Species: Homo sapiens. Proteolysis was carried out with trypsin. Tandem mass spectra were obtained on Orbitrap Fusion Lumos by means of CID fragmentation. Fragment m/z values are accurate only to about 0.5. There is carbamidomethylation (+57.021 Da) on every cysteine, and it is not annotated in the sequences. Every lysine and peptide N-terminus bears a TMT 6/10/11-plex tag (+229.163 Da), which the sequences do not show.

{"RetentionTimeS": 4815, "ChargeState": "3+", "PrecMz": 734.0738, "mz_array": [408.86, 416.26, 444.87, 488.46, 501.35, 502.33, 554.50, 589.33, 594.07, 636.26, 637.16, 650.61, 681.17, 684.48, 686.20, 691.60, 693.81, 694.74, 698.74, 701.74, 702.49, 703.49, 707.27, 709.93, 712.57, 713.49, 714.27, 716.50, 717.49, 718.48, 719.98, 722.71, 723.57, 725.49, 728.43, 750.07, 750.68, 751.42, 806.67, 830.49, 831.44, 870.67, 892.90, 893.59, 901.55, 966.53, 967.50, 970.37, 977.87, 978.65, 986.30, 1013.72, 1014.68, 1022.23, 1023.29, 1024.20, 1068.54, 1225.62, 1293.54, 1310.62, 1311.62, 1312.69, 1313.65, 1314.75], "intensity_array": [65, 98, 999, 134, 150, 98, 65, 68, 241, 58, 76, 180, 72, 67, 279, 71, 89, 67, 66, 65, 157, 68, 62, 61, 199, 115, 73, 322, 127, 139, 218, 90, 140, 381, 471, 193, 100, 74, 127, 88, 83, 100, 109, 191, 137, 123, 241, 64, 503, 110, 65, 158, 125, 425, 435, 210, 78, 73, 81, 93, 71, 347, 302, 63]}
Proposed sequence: ADKDSPNLAQLQQASR, 0.99
Modifications: only the fixed ones
Chemical formula: C87[13C]8H160N26[15N]2O31
Theoretical neutral mass: 2199.2013 Da
Intensity explained: 43%
Cleavages seen: 10 of 15
Measured neutral mass: 2199.200 Da
Residues whose order the peaks leave open: A1-D2, K3-D4, P6-N7, Q12-A14
Fragment ions: 589.33 y5; 702.49 y6 +L; 830.49 y7 +Q; 901.55 y8 +A; 1225.62 y11 +PNL; 1312.69 y12 +S; 892.90 y14²⁺ +KD; 416.26 b2 +AD; 444.87 b4²⁺ +KD; 488.46 b5²⁺ +S; 594.07 b7²⁺ +PN; 650.61 b8²⁺ +L; 686.20 b9²⁺ +A; 750.07 b10²⁺ +Q; 806.67 b11²⁺ +L; 970.37 b14²⁺ +QQA; 1013.72 b15²⁺ +S; 684.48 y6-H2O; 870.67 b12²⁺ or b4-H2O; 728.43 parent-H2O³⁺; 703.49 y6 M+1; 1313.65 y12 M+1